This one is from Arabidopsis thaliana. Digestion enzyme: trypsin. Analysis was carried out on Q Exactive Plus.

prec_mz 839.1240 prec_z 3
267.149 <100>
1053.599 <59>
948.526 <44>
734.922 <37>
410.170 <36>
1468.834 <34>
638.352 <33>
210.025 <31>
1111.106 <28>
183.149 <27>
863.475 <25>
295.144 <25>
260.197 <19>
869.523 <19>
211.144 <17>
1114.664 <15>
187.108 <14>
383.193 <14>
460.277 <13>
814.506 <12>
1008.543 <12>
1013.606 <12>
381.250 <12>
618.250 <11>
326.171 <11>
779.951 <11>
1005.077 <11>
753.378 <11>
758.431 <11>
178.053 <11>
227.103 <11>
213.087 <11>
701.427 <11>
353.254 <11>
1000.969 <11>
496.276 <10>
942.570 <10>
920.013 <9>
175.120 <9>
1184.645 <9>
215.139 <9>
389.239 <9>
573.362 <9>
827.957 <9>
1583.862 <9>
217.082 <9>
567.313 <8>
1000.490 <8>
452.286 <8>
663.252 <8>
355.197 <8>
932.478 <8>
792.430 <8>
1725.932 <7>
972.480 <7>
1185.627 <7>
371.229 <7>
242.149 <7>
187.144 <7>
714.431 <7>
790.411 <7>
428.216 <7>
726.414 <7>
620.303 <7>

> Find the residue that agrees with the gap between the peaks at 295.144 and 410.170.
Observed 115.026, residue mass 115.027, matched to aspartate (D).

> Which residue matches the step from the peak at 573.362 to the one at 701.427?
A residue mass of 128.059, that of glutamine (Q), matches the observed gap of 128.065.

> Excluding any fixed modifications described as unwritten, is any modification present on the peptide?
No.

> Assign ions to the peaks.
ion	m/z
y2	260.20
y3	389.24
y4	460.28
y5	573.36
y6	701.43
y7	814.51
y8	942.57
y9	1013.61
y10	1114.66
y13	1468.83
y13^2+	734.92
y14	1583.86
y14^2+	792.43
y15^2+	827.96
y16	1725.93
y16^2+	863.48
y17^2+	920.01
y18^2+	948.53
y19^2+	1005.08
y20^2+	1053.60
y21^2+	1111.11
y22^2+	1184.65
b2	295.14
b3	410.17
b5	620.30
b7	790.41
b9	932.48
y3-H2O	371.23
y13-NH3^2+	726.41
a2	267.15
int PL-CO	183.15
int PL	211.14
int DP	213.09
int PE	227.10
int QL	242.15
int DPL	326.17
int PEK	355.20
int PLGL	381.25
int DPLG	383.19
int PLGLA	452.29

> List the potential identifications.
FFDPLGLAADPEKTAQLQLAEIK
Probability correct: 90%